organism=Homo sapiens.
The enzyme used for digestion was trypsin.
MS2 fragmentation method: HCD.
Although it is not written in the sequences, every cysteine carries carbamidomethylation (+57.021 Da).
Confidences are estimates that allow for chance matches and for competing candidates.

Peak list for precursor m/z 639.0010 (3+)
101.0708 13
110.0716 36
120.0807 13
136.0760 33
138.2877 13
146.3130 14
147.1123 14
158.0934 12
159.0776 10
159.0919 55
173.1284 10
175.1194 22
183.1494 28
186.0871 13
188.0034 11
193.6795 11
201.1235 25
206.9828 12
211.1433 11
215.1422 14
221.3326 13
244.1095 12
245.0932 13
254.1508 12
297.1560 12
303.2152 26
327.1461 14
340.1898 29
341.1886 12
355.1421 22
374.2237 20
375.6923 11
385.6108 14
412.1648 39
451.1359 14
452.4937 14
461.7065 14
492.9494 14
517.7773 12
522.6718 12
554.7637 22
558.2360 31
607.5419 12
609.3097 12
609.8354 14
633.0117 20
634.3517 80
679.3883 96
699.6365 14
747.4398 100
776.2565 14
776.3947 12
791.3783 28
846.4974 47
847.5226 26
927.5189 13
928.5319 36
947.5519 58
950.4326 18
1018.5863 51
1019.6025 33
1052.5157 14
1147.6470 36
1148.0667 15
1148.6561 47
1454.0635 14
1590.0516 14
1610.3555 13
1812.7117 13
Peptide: QGWGEPLEATVITTEKR
Certainty: very strong
Mods: none
Molecular formula: C84H135N23O28
Monoisotopic mass: 1913.9847 Da
Precursor mass error: -1.8 ppm
Matched intensity: 56%
Cleavages seen: 10 of 16
Source protein: Protein sidekick-1 (SDK1, Q7Z5N4)
Observed mass: 1913.981 Da
Order taken from the database: Q1-G2, W3-E5, P6-L7, T13-E15
Identified fragments:
101.0708,a1
158.0934,a2
159.0919,imm. W
173.1284,TV-28 internal
175.1194,y1
183.1494,PL-28 internal
186.0871,b2
201.1235,TV internal
211.1433,PL internal
244.1095,GW internal
303.2152,y2
340.1898,EPL internal
355.1421,b3-17
374.2237,y6^2+
412.1648,b4-17
558.2360,b5
634.3517,y5
679.3883,y12^2+
747.4398,y6
846.4974,y7
947.5519,y8
950.4326,b9-18
1018.5863,y9
1147.6470,y10
1148.6561,y10 13C